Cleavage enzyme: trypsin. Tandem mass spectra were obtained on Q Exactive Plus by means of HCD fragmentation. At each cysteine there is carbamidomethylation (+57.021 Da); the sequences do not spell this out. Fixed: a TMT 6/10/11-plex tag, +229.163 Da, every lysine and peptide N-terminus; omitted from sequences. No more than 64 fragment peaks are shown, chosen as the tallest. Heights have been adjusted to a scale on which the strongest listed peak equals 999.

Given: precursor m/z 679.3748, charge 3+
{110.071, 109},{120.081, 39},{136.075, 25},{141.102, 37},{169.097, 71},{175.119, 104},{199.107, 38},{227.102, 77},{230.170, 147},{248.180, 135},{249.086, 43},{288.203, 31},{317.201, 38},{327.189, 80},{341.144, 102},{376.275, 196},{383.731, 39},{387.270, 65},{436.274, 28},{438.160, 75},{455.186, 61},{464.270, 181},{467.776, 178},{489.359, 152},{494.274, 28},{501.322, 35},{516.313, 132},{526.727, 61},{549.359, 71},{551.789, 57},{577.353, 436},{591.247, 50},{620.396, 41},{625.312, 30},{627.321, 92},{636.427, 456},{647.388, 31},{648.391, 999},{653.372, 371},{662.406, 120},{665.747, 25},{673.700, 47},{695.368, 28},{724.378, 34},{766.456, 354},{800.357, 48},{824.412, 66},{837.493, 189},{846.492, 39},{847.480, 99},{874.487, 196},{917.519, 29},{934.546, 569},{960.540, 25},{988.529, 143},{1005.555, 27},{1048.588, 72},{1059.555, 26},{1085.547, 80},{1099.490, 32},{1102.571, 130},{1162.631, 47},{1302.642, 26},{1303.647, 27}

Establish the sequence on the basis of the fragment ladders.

Taking the precursor at m/z 679.3748 with its charge of 3+, we get a neutral mass of 2035.103 Da.

y series | from C-terminus | start H2O + H+ (19.018):
y1 175.119: +156.101 = R
y2 288.203: +113.084 = L/I
y3 387.270: +99.067 = V
y4 516.313: +129.043 = E
y5 653.372: +137.059 = H
y6 766.456: +113.084 = L/I
y7 837.493: +71.037 = A
y8 934.546: +97.053 = P
y9 1048.588: +114.042 = N
y10 1162.631: +114.043 = N
From the last y ion up to MH+: 873.48 = a gap that this step does not resolve

b series, N-terminal end first, starting from the mass of a proton (1.007):
b1 317.201: +316.194 = S with the terminal +229.16
b2 464.270: +147.069 = F
b3 577.353: +113.083 = L/I
b4 648.391: +71.038 = A
b6 874.487: +226.096 = a gap that could be E + P
b7 988.529: +114.042 = N
b8 1102.571: +114.042 = N

Partial sequence: SFLA<226.096>NNPALHEVLR. Leu and Ile weigh the same, so both are written L.

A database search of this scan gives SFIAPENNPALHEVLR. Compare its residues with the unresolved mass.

- PE: calculated 226.095, observed 226.096
Its calculated mass is 2035.105 Da, and the precursor gives 2035.103.

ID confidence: 0.99
Peaks accounted for:
175.119  y1
288.203  y2
387.270  y3
516.313  y4
653.372  y5
327.189  y5++
766.456  y6
383.731  y6++
837.493  y7
934.546  y8
467.776  y8++
1048.588  y9
1162.631  y10
317.201  b1
464.270  b2
577.353  b3
648.391  b4
874.487  b6
988.529  b7
1102.571  b8
917.519  y8-NH3
1085.547  b8-NH3
436.274  a2
549.359  a3
620.396  a4
846.492  a6
673.700  prec-NH3+++
141.102  int(AP-CO)
169.097  int(AP)
199.107  int(PE-CO)
227.102  int(PE)
341.144  int(PEN)
455.186  int(PENN)
110.071  imm H
120.081  imm F
230.170  whole tag